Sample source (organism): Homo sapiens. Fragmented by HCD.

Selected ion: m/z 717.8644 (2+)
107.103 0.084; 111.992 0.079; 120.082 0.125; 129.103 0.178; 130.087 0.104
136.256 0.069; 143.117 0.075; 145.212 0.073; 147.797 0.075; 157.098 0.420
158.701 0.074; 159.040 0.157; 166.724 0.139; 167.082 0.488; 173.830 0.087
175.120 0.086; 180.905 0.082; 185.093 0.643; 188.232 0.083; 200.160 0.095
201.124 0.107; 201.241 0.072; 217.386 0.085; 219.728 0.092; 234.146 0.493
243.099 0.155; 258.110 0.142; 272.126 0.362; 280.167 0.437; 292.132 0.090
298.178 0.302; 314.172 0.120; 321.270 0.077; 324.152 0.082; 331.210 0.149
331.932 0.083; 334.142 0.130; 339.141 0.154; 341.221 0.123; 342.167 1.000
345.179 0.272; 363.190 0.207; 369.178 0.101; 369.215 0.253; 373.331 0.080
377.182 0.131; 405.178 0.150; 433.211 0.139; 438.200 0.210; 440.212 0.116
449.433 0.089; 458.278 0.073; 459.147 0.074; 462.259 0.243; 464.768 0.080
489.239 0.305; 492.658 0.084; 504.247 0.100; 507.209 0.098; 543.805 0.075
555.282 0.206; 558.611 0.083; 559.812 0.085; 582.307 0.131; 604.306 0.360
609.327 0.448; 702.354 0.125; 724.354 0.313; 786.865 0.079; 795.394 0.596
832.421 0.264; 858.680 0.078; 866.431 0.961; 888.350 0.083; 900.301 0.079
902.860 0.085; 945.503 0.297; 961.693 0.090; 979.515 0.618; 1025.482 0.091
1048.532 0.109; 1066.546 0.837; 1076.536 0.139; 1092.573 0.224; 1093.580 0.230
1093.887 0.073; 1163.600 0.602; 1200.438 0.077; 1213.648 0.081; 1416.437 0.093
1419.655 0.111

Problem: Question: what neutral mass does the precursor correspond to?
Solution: It comes to 1433.714 Da, via (m/z − 1.00728) × 2.

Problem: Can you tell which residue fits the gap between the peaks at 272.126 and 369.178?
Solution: Observed 97.052, residue mass 97.053, matched to proline (P).

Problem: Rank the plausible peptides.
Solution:
* (carb)-DLPSLAADFVESK - confident, 99%

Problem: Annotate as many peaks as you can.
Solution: immonium F = 120.082, y(1)-H2O = 129.103, y(1)-NH3 = 130.087, b(1) = 159.040, y(2) = 234.146, internal-AAD = 258.110, b(2) = 272.126, internal-LPS-H2O = 280.167, internal-LPS = 298.178, internal-ADF = 334.142, y(3)-H2O = 345.179, y(3) = 363.190, b(3) = 369.178, internal-PSLA = 369.215, internal-AADF = 405.178, internal-ADFV = 433.211, b(4)-H2O = 438.200, y(4) = 462.259, internal-PSLAAD = 555.282, y(11)^2 = 582.307, y(5) = 609.327, y(6) = 724.354, y(7) = 795.394, y(8) = 866.431, y(9) = 979.515, y(10)-H2O = 1048.532, y(10) = 1066.546, y(11) = 1163.600

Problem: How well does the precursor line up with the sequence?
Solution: We calculate m/z 717.8592, so the error is +7.3 ppm.

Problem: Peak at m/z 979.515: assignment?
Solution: m/z 979.515 is due to y(9), that is, the last 9 residues (LAADFVESK), charge 1+.